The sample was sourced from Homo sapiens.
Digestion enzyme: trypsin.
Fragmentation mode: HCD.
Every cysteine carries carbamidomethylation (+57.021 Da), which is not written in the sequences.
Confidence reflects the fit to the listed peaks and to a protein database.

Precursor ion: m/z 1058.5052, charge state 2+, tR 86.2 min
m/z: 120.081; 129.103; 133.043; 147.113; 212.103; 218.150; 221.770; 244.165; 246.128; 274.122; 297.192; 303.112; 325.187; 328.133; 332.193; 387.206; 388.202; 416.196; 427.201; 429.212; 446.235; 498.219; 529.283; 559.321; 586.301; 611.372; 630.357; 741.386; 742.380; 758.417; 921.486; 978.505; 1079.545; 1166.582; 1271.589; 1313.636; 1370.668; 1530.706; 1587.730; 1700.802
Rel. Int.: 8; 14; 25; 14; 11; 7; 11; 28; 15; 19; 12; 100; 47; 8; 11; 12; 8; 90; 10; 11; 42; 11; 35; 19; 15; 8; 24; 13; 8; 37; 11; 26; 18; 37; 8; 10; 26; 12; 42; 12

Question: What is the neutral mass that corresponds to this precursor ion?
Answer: 2114.996 Da, found by subtracting 1.00728 from the m/z and multiplying the difference by 2.

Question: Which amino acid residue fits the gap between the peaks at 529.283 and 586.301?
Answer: Measured gap 57.018 versus residue mass 57.021: a match to glycine (G).

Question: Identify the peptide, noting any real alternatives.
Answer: [Carbamyl]-VCLLGCGFSTGYGAAINNAK (0.99)

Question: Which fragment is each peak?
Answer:
- imm F, 120.081
- y1-H2O, 129.103
- imm C(cam), 133.043
- y1, 147.113
- y2, 218.150
- int(CL-CO), 246.128
- int(CL), 274.122
- b2, 303.112
- y3, 332.193
- int(CLL), 387.206
- a3, 388.202
- b3, 416.196
- y4-NH3, 429.212
- y4, 446.235
- b4, 529.283
- y5, 559.321
- b5, 586.301
- y6, 630.357
- y8-NH3, 741.386
- y8, 758.417
- y9, 921.486
- y10, 978.505
- y11, 1079.545
- y12, 1166.582
- y13, 1313.636
- y14, 1370.668
- y15, 1530.706
- y16, 1587.730
- y17, 1700.802

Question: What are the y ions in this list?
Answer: y1, y2, y3, y4, y5, y6, y8, y9, y10, y11, y12, y13, y14, y15, y16 and y17.

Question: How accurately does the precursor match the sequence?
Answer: The m/z calculates to 1058.5011, so the error is +3.8 ppm.

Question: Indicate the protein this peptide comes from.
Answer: All-trans-retinol dehydrogenase [NAD(+)] ADH4 (ADH4, P08319), residues 175 to 194.